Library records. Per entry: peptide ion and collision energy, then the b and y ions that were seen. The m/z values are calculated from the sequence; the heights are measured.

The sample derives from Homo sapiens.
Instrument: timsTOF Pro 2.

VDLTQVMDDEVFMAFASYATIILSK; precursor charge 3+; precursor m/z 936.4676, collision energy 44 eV
pico 1392.635 intens. 47 b12 / pico 1245.567 intens. 28 b11 / pico 1213.683 intens. 34 y11 / pico 1146.498 intens. 54 b10
pico 1066.614 intens. 34 y10 / pico 1017.456 intens. 38 b9 / pico 995.577 intens. 100 y9 / pico 908.545 intens. 73 y8
pico 902.429 intens. 50 b8 / pico 787.402 intens. 92 b7 / pico 745.482 intens. 94 y7 / pico 674.445 intens. 80 y6
pico 656.361 intens. 63 b6 / pico 557.293 intens. 45 b5 / pico 460.313 intens. 72 y4 / pico 429.234 intens. 70 b4
pico 347.229 intens. 73 y3

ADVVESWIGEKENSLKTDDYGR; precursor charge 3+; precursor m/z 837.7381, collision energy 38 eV
pico 1113.537 intens. 86 y19++ / pico 1064.003 intens. 43 y18++ / pico 1059.005 intens. 54 b19++ / pico 1001.492 intens. 52 b18++
pico 999.482 intens. 62 y17++ / pico 967.484 intens. 39 y8 / pico 955.966 intens. 84 y16++ / pico 900.446 intens. 35 b8
pico 862.926 intens. 65 y15++ / pico 854.400 intens. 34 y7 / pico 806.384 intens. 100 y14++ / pico 787.362 intens. 51 b7
pico 729.349 intens. 23 b13++ / pico 726.305 intens. 53 y6 / pico 601.283 intens. 27 b6 / pico 584.783 intens. 50 y10++
pico 527.762 intens. 47 y9++ / pico 510.231 intens. 43 y4 / pico 484.246 intens. 48 y8++ / pico 395.204 intens. 95 y3
pico 385.208 intens. 43 b4

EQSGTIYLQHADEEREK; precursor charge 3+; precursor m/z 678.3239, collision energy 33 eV
pico 1141.523 intens. 16 y9 / pico 1013.465 intens. 23 y8 / pico 888.432 intens. 64 y15++ / pico 876.406 intens. 27 y7
pico 844.916 intens. 16 y14++ / pico 816.405 intens. 30 y13++ / pico 805.369 intens. 20 y6 / pico 765.881 intens. 70 y12++
pico 709.339 intens. 33 y11++ / pico 690.342 intens. 29 y5 / pico 672.315 intens. 100 b12++ / pico 627.807 intens. 11 y10++
pico 616.294 intens. 32 b6 / pico 571.265 intens. 46 y9++ / pico 258.108 intens. 10 b2